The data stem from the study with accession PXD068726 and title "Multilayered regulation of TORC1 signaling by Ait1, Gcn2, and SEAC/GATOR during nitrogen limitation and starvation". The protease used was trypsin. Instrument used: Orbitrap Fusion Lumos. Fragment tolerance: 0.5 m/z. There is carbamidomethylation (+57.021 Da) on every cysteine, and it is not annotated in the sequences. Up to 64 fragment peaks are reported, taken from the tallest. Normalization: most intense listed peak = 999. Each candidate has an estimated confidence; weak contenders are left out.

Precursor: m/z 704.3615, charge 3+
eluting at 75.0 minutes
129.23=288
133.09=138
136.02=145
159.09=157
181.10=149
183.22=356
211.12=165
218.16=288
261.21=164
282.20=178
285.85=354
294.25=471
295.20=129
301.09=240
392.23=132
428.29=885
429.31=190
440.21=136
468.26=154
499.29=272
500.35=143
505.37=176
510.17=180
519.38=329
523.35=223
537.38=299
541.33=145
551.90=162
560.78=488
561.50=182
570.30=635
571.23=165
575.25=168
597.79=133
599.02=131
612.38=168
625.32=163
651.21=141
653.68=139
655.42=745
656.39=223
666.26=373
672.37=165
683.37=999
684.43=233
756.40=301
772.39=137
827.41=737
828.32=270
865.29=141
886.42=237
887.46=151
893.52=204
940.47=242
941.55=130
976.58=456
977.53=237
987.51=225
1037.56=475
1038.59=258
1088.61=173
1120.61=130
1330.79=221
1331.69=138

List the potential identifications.
RGQNNIPLT[Phospho]PLATNTHQR [high, 99%]

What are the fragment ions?
285.85 -> b5++ | 428.29 -> a4 | 440.21 -> y3 | 519.38 -> y9++ | 523.35 -> y4-H2O | 537.38 -> b10-H3PO4++ | 541.33 -> y4 | 560.78 -> y10-H3PO4++ | 570.30 -> b5 | 571.23 -> b5 M+1 | 655.42 -> y5 | 656.39 -> y5 M+1 | 666.26 -> y11++ | 683.37 -> b6 | 684.43 -> b6 M+1 | 756.40 -> y6 | 827.41 -> y7 | 828.32 -> y7 M+1 | 893.52 -> b8 | 940.47 -> y8 | 941.55 -> y8 M+1 | 976.58 -> b9-H3PO4 | 977.53 -> b9-H3PO4 M+1 | 1037.56 -> y9 | 1038.59 -> y9 M+1 | 1120.61 -> y10-H3PO4

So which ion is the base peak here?
The annotation at m/z 683.37 is b6, which stands for the first 6 residues (RGQNNI), charge 1+.

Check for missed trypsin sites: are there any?
Total missed: 1 (after R1).

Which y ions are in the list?
y3, y4, y5, y6, y7, y8, y9 and y11.

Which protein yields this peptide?
Serine/threonine-protein kinase KIN2 (KIN2, P13186), residues 1023 to 1040.